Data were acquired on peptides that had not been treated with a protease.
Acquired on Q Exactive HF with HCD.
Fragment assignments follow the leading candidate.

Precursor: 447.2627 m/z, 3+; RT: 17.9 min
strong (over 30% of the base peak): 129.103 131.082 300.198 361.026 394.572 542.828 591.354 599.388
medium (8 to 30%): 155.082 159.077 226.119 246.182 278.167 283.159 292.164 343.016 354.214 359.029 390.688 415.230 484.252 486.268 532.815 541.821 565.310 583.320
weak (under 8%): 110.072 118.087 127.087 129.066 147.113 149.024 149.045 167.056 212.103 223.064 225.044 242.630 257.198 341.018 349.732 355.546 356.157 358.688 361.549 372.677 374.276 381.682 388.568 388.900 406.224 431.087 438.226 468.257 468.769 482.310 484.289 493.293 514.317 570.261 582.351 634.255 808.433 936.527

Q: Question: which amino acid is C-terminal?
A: Residue: valine (V).

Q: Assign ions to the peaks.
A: 118.087 is y1; 131.082 is a2; 159.077 is b2; 212.103 is int(PGG); 226.119 is int(APG); 246.182 is y2; 300.198 is y5^2; 349.732 is y6^2; 354.214 is int(PQK); 356.157 is int(PGGGS); 374.276 is y3; 394.572 is y12^3; 482.310 is int(PQKK); 484.252 is int(PGGGSK); 514.317 is y10^2; 542.828 is y11^2; 591.354 is y12^2; 599.388 is y5

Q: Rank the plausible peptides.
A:
* SAPGGGSKVPQKKV: 0.99